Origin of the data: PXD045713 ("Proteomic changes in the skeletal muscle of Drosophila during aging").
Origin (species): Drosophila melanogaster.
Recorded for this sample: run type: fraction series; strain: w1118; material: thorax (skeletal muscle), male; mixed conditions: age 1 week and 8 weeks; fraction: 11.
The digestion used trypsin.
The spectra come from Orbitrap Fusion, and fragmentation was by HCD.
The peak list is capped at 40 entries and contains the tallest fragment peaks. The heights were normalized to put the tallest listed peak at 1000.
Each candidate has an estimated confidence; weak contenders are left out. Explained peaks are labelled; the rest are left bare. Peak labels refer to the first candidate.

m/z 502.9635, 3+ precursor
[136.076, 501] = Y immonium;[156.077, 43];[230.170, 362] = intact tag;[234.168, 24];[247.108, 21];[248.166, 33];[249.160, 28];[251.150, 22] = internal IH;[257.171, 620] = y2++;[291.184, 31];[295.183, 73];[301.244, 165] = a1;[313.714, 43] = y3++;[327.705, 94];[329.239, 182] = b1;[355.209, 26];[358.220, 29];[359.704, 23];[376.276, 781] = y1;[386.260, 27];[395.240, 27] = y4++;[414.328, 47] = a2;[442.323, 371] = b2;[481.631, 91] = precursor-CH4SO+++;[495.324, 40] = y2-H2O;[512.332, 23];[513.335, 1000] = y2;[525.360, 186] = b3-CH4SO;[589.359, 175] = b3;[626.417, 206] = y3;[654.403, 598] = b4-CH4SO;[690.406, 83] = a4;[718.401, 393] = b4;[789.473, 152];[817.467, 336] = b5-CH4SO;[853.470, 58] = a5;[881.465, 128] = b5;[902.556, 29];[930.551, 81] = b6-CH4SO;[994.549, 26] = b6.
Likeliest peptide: [+229.1629]-VLM[+15.9949]EYIHK[+229.1629] (confident, 99%)
Formula: C64[13C]8H117N13[15N]2O17S
Mass error: +0.3 ppm
Intensity explained: 91%
Source protein: Large ribosomal subunit protein eL19 (RpL19, P36241)
Location: 137-144
Taxon: Drosophila melanogaster
Stretches of unproven order: none